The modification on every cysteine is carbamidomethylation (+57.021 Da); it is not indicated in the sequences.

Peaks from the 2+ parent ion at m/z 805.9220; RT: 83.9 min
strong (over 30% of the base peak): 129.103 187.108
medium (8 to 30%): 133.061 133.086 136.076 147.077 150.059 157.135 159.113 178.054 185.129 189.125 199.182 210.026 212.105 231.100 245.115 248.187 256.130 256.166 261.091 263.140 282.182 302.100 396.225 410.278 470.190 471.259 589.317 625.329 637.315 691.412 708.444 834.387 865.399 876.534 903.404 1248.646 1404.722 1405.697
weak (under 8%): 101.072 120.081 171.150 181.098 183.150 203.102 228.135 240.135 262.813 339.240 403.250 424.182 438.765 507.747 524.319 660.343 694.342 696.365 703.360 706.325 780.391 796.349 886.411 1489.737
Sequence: AIKPIANPAADDASSVA
Estimated confidence: almost certain
Next best: none
Molecular formula: C69H115N19O25
Precursor mass error: -1.1 ppm
Share of listed intensity explained: 31%
Bond coverage: 8 of 16
Protein match: Alpha-1,4 glucan phosphorylase (AXG93_4145s1050, A0A176WM91)
Specificity: one end was not made by the enzyme
Residues whose order the peaks leave open: A1-I2, K3-P4, I5-N7, A10-D12, V16-A17
Peak annotations: 157.135 (a2); 185.129 (b2); 189.125 (y2); 240.135 (internal-PAA); 282.182 (internal-PIA); 302.100 (internal-ADD); 339.240 (internal-IKP); 396.225 (internal-PIAN); 403.250 (b8²⁺); 410.278 (b4); 438.765 (b9²⁺); 470.190 (internal-PAADD); 589.317 (b12²⁺); 691.412 (b7-NH3); 703.360 (b15-NH3²⁺); 708.444 (b7); 876.534 (b9); 903.404 (y10); 1248.646 (b13); 1404.722 (b15-H2O); 1405.697 (b15-NH3)

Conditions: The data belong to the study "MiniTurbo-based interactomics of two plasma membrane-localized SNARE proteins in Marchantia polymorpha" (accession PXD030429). This sample is of Marchantia polymorpha origin. For digestion, trypsin was used. Note that the data were acquired on Q Exactive with HCD fragmentation.